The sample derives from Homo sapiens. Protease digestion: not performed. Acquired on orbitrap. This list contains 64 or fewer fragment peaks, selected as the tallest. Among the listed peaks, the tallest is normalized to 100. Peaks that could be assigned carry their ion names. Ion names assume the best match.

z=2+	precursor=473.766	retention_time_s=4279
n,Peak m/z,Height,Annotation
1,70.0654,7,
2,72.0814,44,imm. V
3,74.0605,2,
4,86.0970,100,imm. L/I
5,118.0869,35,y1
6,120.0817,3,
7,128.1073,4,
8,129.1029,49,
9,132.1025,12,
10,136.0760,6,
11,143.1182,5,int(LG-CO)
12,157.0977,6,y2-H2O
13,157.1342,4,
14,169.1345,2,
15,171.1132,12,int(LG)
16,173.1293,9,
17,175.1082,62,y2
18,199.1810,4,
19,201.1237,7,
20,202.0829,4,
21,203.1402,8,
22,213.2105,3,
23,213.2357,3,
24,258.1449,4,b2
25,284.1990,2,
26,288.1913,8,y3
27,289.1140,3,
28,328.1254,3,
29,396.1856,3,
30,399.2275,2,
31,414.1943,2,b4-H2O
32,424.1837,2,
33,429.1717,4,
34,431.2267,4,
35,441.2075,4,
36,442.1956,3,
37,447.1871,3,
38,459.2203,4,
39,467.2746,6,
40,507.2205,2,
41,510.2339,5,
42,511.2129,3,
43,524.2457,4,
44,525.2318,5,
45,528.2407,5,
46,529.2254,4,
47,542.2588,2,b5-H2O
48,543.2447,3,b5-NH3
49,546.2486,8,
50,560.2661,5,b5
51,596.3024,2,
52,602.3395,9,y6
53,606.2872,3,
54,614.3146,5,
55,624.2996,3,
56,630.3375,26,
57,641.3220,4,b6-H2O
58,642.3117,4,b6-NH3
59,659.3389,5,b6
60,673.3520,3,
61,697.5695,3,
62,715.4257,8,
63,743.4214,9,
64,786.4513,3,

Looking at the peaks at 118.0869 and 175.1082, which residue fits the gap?
Here the gap is 57.0213, a match for glycine (G) with its residue mass of 57.0215.

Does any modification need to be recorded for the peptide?
None to report.

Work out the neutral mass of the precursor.
The expression (m/z − 1.00728) × 2 evaluates to 945.517 Da.

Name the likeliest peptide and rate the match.
KESSQVLGV
Conf.: almost certain

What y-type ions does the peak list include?
y1, y2, y3 and y6.

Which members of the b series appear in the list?
b2, b5 and b6.